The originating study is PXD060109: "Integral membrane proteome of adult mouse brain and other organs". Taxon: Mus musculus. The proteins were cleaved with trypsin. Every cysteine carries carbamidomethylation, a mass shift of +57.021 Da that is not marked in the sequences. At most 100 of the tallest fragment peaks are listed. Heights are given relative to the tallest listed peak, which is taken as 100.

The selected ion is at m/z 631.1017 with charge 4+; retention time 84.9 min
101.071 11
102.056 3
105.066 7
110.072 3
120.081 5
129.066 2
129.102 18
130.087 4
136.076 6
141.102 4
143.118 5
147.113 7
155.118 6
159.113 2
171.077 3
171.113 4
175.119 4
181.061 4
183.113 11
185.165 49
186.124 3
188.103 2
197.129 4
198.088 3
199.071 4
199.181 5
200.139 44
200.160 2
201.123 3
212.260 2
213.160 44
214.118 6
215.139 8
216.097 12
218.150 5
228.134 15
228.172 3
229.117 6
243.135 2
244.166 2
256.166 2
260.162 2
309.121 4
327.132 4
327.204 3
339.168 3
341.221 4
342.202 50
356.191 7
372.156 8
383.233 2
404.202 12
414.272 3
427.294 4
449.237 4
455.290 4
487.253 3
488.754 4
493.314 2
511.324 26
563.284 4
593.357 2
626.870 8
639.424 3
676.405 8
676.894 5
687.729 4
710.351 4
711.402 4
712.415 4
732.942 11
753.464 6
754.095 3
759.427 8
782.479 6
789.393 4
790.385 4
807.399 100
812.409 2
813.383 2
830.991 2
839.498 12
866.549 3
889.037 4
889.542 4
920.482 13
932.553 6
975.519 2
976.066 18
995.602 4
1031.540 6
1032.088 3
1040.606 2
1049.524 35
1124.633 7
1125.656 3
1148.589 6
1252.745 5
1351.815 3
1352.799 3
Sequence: NLQSQSSVNVIVKEEINKPPVAK
Confidence: good, 90%
Other contenders: n/a
Modifications: none
Monoisotopic mass: 2520.3912 Da
Explained intensity: 33%
Cleavages seen: 20 of 22
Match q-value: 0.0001
Measured neutral mass: 2520.378 Da
Labelled peaks: 101.071 imm(Q), 102.056 imm(E), 129.102 y1-H2O, 130.087 y1-NH3, 147.113 y1, 159.113 y3 2+, 200.139 a2, 201.123 y2-NH3, 218.150 y2, 228.134 b2, 256.166 y5 2+, 327.204 int. NVI, 339.168 b3-NH3, 356.191 b3, 414.272 y4, 511.324 y5, 626.870 y11 2+, 639.424 y6, 676.405 y12 2+, 732.942 y13 2+, 753.464 y7, 782.479 y14 2+, 830.991 y15-NH3 2+, 839.498 y15 2+, 866.549 y8, 889.037 y16 2+, 889.542 y16 2+ isotope, 932.553 y17 2+, 976.066 y18 2+, 995.602 y9, 1124.633 y10, 1252.745 y11, 1351.815 y12